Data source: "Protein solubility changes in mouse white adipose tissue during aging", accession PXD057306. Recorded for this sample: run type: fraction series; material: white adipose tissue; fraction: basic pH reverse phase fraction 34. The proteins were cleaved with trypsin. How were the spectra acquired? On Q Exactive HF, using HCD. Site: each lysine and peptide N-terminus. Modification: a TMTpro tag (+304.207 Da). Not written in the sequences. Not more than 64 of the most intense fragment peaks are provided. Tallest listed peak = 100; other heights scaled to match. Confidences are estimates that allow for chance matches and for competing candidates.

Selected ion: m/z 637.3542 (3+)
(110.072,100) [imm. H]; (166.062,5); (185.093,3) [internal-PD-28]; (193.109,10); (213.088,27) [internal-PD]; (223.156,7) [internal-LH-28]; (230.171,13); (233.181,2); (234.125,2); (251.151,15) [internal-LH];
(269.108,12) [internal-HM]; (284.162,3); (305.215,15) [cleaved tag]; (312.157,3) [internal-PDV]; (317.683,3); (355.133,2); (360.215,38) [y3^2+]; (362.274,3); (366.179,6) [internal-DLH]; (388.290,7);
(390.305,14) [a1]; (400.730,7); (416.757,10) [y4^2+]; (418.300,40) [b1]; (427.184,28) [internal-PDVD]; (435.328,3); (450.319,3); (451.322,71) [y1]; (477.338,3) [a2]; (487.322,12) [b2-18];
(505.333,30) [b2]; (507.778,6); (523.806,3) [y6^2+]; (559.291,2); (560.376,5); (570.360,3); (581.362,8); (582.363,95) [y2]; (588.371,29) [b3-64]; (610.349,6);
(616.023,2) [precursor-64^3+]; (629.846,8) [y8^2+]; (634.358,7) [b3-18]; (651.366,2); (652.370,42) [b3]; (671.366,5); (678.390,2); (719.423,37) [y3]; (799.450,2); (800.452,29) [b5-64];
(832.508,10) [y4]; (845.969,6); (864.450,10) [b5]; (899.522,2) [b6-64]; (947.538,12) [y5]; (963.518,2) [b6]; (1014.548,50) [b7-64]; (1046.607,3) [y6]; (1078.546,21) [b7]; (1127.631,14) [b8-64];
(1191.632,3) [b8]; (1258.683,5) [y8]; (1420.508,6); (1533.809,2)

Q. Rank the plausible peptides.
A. ISM(+15.99)PDVDLHMK
Certainty: high, 99%
Other candidates: none close

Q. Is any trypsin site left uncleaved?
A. There are none.

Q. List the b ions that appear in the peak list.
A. b1, b2, b3, b5, b6, b7 and b8.